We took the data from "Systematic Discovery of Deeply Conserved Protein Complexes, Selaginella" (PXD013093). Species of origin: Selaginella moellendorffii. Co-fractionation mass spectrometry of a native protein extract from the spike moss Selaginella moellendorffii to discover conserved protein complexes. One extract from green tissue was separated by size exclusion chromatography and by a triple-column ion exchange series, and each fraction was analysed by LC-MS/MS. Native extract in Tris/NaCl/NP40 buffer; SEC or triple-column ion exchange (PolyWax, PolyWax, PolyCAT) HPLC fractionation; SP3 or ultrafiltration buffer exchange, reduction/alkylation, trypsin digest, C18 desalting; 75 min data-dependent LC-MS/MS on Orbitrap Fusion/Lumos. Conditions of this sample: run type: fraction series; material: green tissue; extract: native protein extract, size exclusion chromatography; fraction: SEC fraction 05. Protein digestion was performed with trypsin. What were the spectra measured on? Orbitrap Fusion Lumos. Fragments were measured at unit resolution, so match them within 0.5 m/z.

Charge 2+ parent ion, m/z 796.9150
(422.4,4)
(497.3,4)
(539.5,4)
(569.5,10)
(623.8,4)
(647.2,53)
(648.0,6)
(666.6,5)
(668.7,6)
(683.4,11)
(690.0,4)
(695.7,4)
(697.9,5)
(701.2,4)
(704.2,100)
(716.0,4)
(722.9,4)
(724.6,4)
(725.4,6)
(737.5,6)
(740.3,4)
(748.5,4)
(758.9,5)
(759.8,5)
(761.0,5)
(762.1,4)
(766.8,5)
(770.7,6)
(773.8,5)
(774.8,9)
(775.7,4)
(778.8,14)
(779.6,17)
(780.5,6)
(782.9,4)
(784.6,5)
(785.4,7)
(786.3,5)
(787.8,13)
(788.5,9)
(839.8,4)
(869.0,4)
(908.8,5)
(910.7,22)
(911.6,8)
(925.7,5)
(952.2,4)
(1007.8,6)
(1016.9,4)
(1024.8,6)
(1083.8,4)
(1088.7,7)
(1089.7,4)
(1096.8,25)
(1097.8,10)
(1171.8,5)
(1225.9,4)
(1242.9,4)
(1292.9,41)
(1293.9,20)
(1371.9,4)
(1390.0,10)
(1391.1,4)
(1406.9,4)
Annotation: 422.4 y4, 569.5 y5, 668.7 y6, 910.7 y8, 1096.8 y9, 1292.9 y11, 647.2 y11^2+, 1406.9 y12, 704.2 y12^2+, 497.3 b5, 683.4 b6, 925.7 b8, 1024.8 b9, 1171.8 b10, 1242.9 b11, 1390.0 b12, 666.6 b6-17, 908.8 b8-17, 1007.8 b9-17, 1225.9 b11-17, 1371.9 b12-18, 779.6 b7-18 or y7-17, 787.8 precursor-18^2+, 911.6 y8 isotope, 1097.8 y9 isotope, 1293.9 y11 isotope, 1391.1 b12 isotope
Shortlist:
- SVNPVWNQVFAFGK (firm)
Formula: C76H109N19O19; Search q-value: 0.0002; Protein's organism: Selaginella moellendorffii; Order taken from the database: S1-V2, P4-V5, N7-Q8, G13-K14